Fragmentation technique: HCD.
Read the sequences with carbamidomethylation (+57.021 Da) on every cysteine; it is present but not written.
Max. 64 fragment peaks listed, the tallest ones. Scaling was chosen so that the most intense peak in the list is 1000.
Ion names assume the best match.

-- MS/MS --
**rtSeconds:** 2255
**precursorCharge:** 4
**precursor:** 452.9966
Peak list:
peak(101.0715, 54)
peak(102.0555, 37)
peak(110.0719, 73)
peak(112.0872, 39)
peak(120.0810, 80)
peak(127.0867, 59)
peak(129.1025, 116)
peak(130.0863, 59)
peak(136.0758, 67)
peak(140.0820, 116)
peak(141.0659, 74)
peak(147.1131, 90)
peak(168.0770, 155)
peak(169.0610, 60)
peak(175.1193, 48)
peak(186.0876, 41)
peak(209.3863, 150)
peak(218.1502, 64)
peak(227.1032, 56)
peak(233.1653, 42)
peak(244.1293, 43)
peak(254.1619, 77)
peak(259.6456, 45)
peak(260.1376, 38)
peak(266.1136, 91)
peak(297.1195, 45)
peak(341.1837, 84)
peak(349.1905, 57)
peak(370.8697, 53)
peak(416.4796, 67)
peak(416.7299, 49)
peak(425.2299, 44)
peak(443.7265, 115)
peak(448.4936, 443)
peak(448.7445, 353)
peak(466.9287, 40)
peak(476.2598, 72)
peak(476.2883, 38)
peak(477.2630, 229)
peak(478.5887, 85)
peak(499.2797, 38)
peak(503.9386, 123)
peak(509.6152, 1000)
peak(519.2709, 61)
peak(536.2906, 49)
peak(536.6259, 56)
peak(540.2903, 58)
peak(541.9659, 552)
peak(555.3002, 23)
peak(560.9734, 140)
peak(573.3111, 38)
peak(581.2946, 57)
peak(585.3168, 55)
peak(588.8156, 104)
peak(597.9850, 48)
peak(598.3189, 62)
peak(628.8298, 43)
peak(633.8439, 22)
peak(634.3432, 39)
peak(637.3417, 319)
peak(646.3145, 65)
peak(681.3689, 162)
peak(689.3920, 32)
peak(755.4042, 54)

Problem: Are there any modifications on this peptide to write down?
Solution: No, there is none to report.

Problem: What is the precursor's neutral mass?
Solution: Evaluating 4 × (m/z − 1.00728) gives 1807.957 Da.

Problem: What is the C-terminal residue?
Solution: Glutamine [Q].

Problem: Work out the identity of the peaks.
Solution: 101.07 = a1, 112.09 = imm. R-NH3, 168.08 = b2-H2O, 169.06 = b2-NH3, 186.09 = b2, 227.10 = y2-NH3, 244.13 = y2, 254.16 = int. PR, 259.65 = b5-H2O^2, 260.14 = b5-NH3^2, 266.11 = b3-NH3, 341.18 = y3, 425.23 = y12^3, 448.49 = precursor-H2O^4, 448.74 = precursor-NH3^4, 476.26 = y9^2, 477.26 = y13^3, 509.62 = y14^3, 519.27 = b5-NH3, 536.29 = b5, 540.29 = y10^2, 541.97 = y15^3, 560.97 = y16^3, 588.82 = y11^2, 628.83 = y12-NH3^2, 637.34 = y12^2, 681.37 = y6, 755.40 = y14-NH3^2

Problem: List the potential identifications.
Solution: QGPPRPPQGGRPSRPPQ
Chance of being right: 0.99